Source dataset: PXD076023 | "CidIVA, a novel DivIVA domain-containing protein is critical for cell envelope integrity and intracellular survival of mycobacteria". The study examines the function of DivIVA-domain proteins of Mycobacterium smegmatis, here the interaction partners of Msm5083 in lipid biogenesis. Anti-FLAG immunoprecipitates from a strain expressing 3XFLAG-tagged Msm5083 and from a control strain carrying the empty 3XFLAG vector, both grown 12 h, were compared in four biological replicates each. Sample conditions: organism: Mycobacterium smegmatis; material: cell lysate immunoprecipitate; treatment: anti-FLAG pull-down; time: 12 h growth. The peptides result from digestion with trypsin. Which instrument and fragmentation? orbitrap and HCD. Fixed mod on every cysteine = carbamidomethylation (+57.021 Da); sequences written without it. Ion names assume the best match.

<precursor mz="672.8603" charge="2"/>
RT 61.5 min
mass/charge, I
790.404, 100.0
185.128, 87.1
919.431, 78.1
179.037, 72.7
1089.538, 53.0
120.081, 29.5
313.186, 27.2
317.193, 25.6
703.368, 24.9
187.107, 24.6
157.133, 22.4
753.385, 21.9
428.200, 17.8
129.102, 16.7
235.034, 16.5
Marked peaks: 317.19 is y3, 703.37 is y7, 790.40 is y8, 919.43 is y9, 1089.54 is y11, 185.13 is b2, 313.19 is b4, 157.13 is a2
Leading candidate: LAAGLESSIADAAR
ID confidence: 99%
Modified residues: none | Molecular formula: C56H97N17O21 | Theoretical neutral mass: 1343.7045 Da | Matched intensity: 68% | Cleavages seen: 7 of 13